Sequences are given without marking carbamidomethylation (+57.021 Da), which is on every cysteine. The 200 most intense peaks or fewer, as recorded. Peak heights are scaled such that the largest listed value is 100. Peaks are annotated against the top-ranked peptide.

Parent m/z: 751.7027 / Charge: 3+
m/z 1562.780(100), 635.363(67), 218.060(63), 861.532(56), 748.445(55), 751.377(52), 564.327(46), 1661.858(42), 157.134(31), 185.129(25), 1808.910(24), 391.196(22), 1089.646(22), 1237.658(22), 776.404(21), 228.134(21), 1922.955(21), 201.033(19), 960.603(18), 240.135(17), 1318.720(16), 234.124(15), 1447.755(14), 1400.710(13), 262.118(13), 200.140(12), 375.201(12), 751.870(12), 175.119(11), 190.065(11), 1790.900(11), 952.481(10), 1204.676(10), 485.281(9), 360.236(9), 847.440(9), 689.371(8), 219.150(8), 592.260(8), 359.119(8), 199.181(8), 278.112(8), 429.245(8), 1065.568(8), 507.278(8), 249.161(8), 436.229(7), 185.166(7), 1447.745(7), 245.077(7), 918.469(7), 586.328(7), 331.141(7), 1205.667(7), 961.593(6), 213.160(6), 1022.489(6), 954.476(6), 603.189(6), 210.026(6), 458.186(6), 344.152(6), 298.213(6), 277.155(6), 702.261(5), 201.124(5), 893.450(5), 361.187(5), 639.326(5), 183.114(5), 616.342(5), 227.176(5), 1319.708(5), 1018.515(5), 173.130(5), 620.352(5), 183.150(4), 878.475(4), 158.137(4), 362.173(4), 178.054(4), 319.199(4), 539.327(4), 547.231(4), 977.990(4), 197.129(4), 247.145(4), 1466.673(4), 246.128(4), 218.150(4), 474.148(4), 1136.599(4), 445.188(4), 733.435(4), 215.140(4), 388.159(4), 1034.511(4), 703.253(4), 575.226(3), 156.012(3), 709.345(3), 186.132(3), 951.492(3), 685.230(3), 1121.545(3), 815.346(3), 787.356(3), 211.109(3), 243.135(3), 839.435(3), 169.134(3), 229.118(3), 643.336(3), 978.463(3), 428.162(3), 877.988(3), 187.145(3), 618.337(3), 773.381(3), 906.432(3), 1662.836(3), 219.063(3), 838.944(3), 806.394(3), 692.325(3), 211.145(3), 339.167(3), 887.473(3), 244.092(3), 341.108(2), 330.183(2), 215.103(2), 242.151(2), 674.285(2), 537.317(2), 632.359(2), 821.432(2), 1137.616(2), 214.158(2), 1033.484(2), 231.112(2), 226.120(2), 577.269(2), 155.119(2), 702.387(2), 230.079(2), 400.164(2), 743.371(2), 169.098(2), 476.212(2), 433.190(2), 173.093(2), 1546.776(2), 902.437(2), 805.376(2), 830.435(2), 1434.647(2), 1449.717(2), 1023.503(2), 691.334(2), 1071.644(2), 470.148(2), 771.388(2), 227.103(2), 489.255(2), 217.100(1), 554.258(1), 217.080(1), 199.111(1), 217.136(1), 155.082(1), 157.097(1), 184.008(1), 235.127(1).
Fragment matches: 157.134 is int LA-CO; 158.137 is int LA-CO isotope; 185.129 is int LA; 185.166 is int VL-CO; 186.132 is int LA isotope; 190.065 is a2+; 199.181 is int LL-CO; 200.140 is int LN-CO; 201.124 is int EV-CO; 211.109 is int EV-H2O; 213.160 is int VL; 215.103 is int VD; 217.080 is int DE-CO; 218.060 is b2+; 219.063 is b2+ isotope; 219.150 is int FV-CO; 227.176 is int LL; 228.134 is int LN; 229.118 is int EV; 230.079 is int ND; 234.124 is int NF-CO; 235.127 is int NF-CO isotope; 242.151 is int LAG; 244.092 is int EN; 245.077 is int DE; 247.145 is int FV; 262.118 is int NF; 298.213 is int LLA; 331.141 is b3+; 341.108 is int DEN-H2O; 359.119 is int DEN; 360.236 is y3+; 361.187 is int NFV; 362.173 is int FVD; 375.201 is int LNF; 428.162 is b4-NH3+; 445.188 is b4+; 458.186 is int VDEN; 474.148 is int DEND; 476.212 is int NFVD; 564.327 is y5+; 575.226 is b5-NH3+; 592.260 is b5+; 618.337 is y6-NH3+; 635.363 is y6+; 691.334 is b6+; 748.445 is y7+; 773.381 is y14-NH3++; 861.532 is y8+; 960.603 is y9+; 1018.515 is y18++; 1071.644 is y10-H2O+; 1089.646 is y10+; 1204.676 is y11+; 1318.720 is y12+; 1447.755 is y13+; 1562.780 is y14+; 1661.858 is y15+; 1790.900 is y16-H2O+; 1808.910 is y16+; 1922.955 is y17+
Rank 1: GCLNFVDENDEVLLAGFGRK [99%]
Mods: only the fixed ones
Molecular formula: C98H153N27O32S
Theoretical neutral mass: 2252.0896 Da
Precursor error: -1.5 ppm
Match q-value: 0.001
Source protein: Small ribosomal subunit protein uS12A (RPS23A, P0CX29)
Species: Saccharomyces cerevisiae
Measured neutral mass: 2252.086 Da
Stretches of unproven order: G1-C2, G16-F17, G18-K20

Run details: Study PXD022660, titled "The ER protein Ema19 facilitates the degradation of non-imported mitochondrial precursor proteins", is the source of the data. Organisms in this study: Chlamydomonas reinhardtii and Saccharomyces cerevisiae. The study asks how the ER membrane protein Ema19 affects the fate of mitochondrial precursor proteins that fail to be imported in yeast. Sample conditions: material: cell lysate; medium: full medium with 2% glucose; extract: GFP-Trap co-immunoprecipitation, on-bead tryptic digest. The digest was prepared with trypsin. The data come from Q Exactive HF. Charge deconvolution was applied to those fragments whose charge was readable.